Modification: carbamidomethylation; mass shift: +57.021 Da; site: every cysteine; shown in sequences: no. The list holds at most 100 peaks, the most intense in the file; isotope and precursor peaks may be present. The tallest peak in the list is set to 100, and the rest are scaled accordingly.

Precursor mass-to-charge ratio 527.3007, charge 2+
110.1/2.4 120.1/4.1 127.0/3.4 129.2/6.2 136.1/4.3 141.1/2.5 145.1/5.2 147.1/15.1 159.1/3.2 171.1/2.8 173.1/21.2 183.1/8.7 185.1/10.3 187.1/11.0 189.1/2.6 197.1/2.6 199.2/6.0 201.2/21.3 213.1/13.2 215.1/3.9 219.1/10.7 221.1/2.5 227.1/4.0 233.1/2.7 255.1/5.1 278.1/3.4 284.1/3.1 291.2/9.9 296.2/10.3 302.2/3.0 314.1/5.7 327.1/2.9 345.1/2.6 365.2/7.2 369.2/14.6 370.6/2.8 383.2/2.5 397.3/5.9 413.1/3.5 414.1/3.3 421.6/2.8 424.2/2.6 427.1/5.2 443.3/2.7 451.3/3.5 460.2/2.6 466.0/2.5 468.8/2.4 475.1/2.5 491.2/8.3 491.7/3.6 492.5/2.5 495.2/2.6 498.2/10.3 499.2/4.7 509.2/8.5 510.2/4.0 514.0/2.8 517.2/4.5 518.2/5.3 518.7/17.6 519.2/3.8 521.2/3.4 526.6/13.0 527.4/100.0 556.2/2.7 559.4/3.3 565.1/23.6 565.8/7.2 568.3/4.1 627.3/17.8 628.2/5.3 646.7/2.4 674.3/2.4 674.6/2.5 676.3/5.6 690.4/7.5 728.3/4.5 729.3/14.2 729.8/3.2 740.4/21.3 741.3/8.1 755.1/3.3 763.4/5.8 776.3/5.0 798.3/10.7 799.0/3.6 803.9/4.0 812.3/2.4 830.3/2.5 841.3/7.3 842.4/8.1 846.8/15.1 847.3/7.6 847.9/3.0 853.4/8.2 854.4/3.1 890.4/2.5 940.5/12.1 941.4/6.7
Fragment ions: 201.2 is b(2), 740.4 is y(6), 173.1 is a(2), 627.3 is y(5), 369.2 is y(3), 940.5 is y(8), 296.2 is b(3)-H2O, 498.2 is y(4), 183.1 is b(2)-H2O, 853.4 is y(7), 741.3 is y(6) M+1, 941.4 is y(8) M+1, 314.1 is b(3), 518.2 is parent-H2O^2+, 628.2 is y(5) M+1, 255.1 is y(2)-NH3, 499.2 is y(4) M+1, 854.4 is y(7) M+1, 370.6 is y(6)^2+, 556.2 is b(5)
Peptide matches:
- ISILEEPPR (prob. 99%)
Formula: C47H80N12O15 | Bond coverage: 6 of 8 | Observed mass: 1052.587 Da | Order not fixed by the main ion series: P7-R9

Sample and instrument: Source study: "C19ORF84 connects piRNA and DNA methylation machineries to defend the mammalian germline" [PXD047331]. The sample was sourced from Mus musculus. Digestion enzyme: trypsin. Recorded with HCD fragmentation (instrument: Orbitrap Fusion Lumos). The fragment scans are low resolution (about ±0.5 m/z).